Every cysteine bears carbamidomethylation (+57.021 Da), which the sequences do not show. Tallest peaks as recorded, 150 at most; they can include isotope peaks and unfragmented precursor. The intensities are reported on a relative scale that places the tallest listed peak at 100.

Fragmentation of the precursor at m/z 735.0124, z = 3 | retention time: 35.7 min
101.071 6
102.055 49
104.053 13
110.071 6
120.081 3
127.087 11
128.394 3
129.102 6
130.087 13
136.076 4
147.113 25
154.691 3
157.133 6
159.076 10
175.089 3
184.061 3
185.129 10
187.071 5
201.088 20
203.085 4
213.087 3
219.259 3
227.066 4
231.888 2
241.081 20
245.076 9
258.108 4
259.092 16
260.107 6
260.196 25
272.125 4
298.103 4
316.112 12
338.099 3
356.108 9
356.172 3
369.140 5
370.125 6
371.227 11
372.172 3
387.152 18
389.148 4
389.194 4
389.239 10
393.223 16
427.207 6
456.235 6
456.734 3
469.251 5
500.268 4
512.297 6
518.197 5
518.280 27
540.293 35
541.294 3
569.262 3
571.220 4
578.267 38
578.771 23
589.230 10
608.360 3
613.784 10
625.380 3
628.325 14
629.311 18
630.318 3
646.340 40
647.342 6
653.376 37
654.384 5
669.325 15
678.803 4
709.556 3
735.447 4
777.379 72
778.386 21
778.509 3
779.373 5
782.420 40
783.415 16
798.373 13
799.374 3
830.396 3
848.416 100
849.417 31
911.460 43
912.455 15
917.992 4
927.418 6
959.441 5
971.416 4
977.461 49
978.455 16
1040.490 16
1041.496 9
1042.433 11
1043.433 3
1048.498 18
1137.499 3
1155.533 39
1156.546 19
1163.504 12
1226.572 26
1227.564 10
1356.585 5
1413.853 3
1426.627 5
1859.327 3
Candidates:
1. IAAHFLEEEDAEAMQEELK (0.99)
PTMs: none | Formula: C95H147N23O35S | Calculated mass: 2202.0151 Da | Precursor error: +0.1 ppm | Matched intensity: 83% | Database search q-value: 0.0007
Interpreted peaks:
ion	m/z
imm(Q)	101.071
imm(E)	102.055
imm(M)	104.053
imm(H)	110.071
imm(F)	120.081
y1-H2O	129.102
y1-NH3	130.087
y1	147.113
a2	157.133
internal DA-CO	159.076
internal AM-CO	175.089
b2	185.129
internal DA	187.071
internal AE	201.088
internal AM	203.085
internal ED-H2O	227.066
internal EE-H2O	241.081
internal ED	245.076
internal QE	258.108
internal EE	259.092
internal MQ	260.107
y2	260.196
internal AEA	272.125
internal EDA-H2O	298.103
internal EDA	316.112
internal AHF	356.172
internal QEE-H2O	369.140
y3-H2O	371.227
internal QEE	387.152
internal MQE	389.148
y6++	389.194
y3	389.239
b4	393.223
internal AAHF	427.207
b8++	456.235
b8++ 13C	456.734
y4-H2O	500.268
a5	512.297
y4	518.280
b5	540.293
b5 13C	541.294
b10-H2O++	569.262
b10++	578.267
b10++ 13C	578.771
b11++	613.784
a6	625.380
y5-H2O	628.325
y5-NH3	629.311
y5-NH3 13C	630.318
y5	646.340
y5 13C	647.342
b6	653.376
b6 13C	654.384
y6	777.379
y6 13C	778.386
b7	782.420
y7-H2O	830.396
y7	848.416
y7 13C	849.417
b8	911.460
b8 13C	912.455
y8-H2O	959.441
y8	977.461
b9	1040.490
b9 13C	1041.496
y9	1048.498
b10	1155.533
b10 13C	1156.546
b11	1226.572

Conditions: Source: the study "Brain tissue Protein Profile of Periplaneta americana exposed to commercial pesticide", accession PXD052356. Sampled organism(s): Periplaneta americana. Sample conditions: material: brain tissue; treatment: commercial pesticide (Laxman Rekha). Digest: trypsin. The peptide ions were fragmented by HCD; the mass spectrometer was Q Exactive.